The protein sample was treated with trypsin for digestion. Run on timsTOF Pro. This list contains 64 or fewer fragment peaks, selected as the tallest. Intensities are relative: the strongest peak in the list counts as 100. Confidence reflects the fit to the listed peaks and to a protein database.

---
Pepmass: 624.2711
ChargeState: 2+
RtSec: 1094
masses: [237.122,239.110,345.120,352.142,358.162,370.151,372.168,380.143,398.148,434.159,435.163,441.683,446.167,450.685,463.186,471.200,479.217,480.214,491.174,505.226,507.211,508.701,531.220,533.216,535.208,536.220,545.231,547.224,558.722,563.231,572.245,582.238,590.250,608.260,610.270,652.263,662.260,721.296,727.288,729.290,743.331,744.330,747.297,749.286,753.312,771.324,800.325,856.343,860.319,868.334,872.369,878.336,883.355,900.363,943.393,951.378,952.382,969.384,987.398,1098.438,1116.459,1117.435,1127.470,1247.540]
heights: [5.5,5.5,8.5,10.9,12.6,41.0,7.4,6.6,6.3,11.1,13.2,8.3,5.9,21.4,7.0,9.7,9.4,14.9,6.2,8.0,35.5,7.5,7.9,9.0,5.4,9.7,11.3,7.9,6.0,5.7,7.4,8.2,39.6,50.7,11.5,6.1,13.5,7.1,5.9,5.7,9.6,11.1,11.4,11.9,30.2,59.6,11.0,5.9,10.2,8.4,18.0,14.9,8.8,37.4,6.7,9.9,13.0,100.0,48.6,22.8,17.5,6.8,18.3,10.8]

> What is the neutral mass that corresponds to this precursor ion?
1246.528 Da; that is (m/z − 1.00728) times 2.

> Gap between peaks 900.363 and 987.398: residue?
It works out to 87.035, which fits serine (S) (residue mass 87.032).

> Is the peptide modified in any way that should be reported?
No.

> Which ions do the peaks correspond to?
[(505.226, "y8++"), (239.110, "b2"), (370.151, "b3"), (507.211, "b4"), (608.260, "b5"), (771.324, "b6"), (900.363, "b7"), (450.685, "b7++"), (987.398, "b8"), (1116.459, "b9"), (558.722, "b9++"), (352.142, "b3-H2O"), (590.250, "b5-H2O"), (753.312, "b6-H2O"), (441.683, "b7-H2O++"), (969.384, "b8-H2O"), (1098.438, "b9-H2O"), (479.217, "a4"), (743.331, "a6"), (872.369, "a7"), (380.143, "int(YES)"), (531.220, "int(HTYE)"), (533.216, "int(MHTY)")]

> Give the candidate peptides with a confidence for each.
THMHTYESEI
Confidence: very strong, 99%

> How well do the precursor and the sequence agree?
The calculated m/z equals 624.2717; accordingly, the error equals -1.0 ppm.